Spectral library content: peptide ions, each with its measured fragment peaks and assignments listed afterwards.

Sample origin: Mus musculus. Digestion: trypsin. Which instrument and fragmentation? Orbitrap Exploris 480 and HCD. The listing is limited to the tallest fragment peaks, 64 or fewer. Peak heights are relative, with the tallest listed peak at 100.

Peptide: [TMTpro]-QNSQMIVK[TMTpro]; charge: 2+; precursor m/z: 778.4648
175.120(8.8)
216.099(3.4) = internal SQ
230.171(45.9)
232.178(12.2)
233.181(18.8)
233.187(4.6)
248.195(4.5)
305.215(44.1) = cleaved tag
322.242(3.6)
330.142(3.2) = internal NSQ
388.288(13.0)
404.285(10.5)
405.278(13.9) = a1
406.264(7.9)
433.274(46.1) = b1
451.322(100.0) = y1
461.183(8.3) = internal NSQM
519.325(8.3) = a2
547.319(26.4) = b2
550.391(55.0) = y2
606.356(10.4) = a3
632.400(4.0)
634.352(26.3) = b3
651.379(3.7)
663.476(30.7) = y3
681.378(8.4)
720.954(18.5)
734.414(19.0) = a4
744.401(8.4) = b4-H2O
745.384(7.7) = b4-NH3
760.419(3.7)
760.530(4.4)
762.410(68.9) = b4
769.952(14.2) = prec-NH3++
794.517(27.7) = y4
865.456(15.9) = a5
876.428(8.6) = b5-NH3
892.449(4.0)
893.452(95.7) = b5
922.573(3.4) = y5
978.543(7.9) = a6
989.509(12.6) = b6-NH3
1005.532(3.7)
1006.536(76.8) = b6
1009.607(8.1) = y6
1088.576(3.7) = b7-NH3
1105.605(48.3) = b7
1123.652(13.3) = y7
1251.706(7.1)
1279.768(4.3)
1284.774(7.7)
1285.777(8.2)
1326.754(7.7)
1351.835(3.8)
1377.760(10.8)
1379.753(3.7)
1381.772(7.1)
1383.770(4.0)
1393.795(8.9)
1394.784(35.7)
1397.786(12.3)
1398.792(23.5)
1399.793(23.6)
1400.797(30.0)
Confidence: firm

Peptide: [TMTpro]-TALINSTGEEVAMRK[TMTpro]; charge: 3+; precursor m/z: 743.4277
110.072(20.7)
230.171(74.6)
232.178(16.7)
233.181(36.5)
305.215(70.0) = cleaved tag
362.237(16.0)
376.253(38.8)
388.289(24.1)
406.263(47.1) = b1
418.300(24.9)
451.321(100.0) = y1
454.789(14.2) = y5++
475.322(26.9)
477.301(56.1) = b2
519.311(15.9) = y6++
532.344(19.2)
562.391(13.6) = a3
564.407(19.4)
590.386(94.2) = b3
603.418(10.3)
631.413(21.8)
660.428(11.0)
683.380(11.3)
703.471(53.8) = b4
721.440(15.0) = y3-NH3
727.471(22.3)
760.456(30.5)
763.406(14.3) = y11++
780.446(10.4)
792.477(24.3) = y4-NH3
809.505(13.7) = y4
817.515(23.2) = b5
856.515(14.7)
876.485(12.7) = y13++
898.486(27.2)
904.548(11.0) = b6
908.575(16.2) = y5
912.008(16.8) = y14++
923.521(28.8)
1012.606(17.2)
1025.557(23.2)
1033.572(25.3)
1034.070(71.4)
1036.607(10.8)
1093.498(11.1)
1111.674(12.8)
1223.680(30.0) = y8
1324.722(26.9) = y9
1325.787(11.4)
1326.785(15.8)
1329.791(13.1)
1330.797(13.4)
1331.807(18.9)
1364.666(10.8)
1411.761(32.2) = y10
1508.779(11.6) = y11-NH3
1525.804(63.2) = y11
1638.888(33.0) = y12
1751.973(11.2) = y13
1888.971(13.0)
1904.000(15.3)
1905.993(42.1)
1907.989(33.2)
1914.018(12.3)
Confidence: firm